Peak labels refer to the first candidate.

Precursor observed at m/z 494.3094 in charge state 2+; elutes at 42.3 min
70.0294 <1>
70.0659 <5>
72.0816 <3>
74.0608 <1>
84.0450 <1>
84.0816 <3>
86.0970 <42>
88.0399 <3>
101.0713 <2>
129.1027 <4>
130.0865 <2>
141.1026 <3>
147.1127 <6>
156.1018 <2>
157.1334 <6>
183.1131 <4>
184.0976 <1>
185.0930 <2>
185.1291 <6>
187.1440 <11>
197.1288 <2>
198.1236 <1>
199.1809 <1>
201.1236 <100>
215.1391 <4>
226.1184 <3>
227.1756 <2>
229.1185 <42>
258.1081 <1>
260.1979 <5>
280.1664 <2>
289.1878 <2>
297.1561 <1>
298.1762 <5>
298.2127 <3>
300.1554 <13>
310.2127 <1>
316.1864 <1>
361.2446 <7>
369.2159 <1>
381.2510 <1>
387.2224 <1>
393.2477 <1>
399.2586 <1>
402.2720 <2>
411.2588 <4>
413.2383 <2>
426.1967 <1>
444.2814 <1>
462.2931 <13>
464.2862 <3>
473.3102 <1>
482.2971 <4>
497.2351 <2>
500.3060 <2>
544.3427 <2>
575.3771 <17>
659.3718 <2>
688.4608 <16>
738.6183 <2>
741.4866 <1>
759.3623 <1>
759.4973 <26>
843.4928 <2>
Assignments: 147.11 is y1 +K; 260.20 is y2 +L; 361.24 is y3 +T; 462.29 is y4 +T; 575.38 is y5 +I; 688.46 is y6 +L; 759.50 is y7 +A; 229.12 is b2 +DL; 300.16 is b3 +A; 413.24 is b4 +L; 129.10 is y1-18; 130.09 is y1-17; 444.28 is y4-18; 741.49 is y7-18; 88.04 is a1; 201.12 is a2; 157.13 is LA-28 internal; 185.13 is LA internal; 187.14 is IT-28 internal; 197.13 is IT-18 internal; 199.18 is LI-28 internal; 215.14 is IT internal; 227.18 is LI internal; 298.18 is ITT-18 internal; 298.21 is LAL internal; 316.19 is ITT internal; 399.26 is ALIT internal; 74.06 is Imm-T; 84.08 is Imm-K-17; 86.10 is Imm-L/I
Likeliest peptide: DLALITTLK
Probability: 99%
Mods: none | Chemical formula: C45H82N10O14 | Precursor error: +3.1 ppm | Source protein: Isocitrate dehydrogenase [NADP] (ANACAC_00151, B0M9I3) | Residues: 372-380 | Observed mass: 986.604 Da

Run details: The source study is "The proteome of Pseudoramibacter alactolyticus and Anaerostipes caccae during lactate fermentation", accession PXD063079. Organisms in this study: Anaerostipes caccae and Pseudoramibacter alactolyticus. The sample: material: cells; time: mid-exponential phase. Protein cleavage by trypsin. The peptide ions were fragmented by HCD; the mass spectrometer was Q Exactive.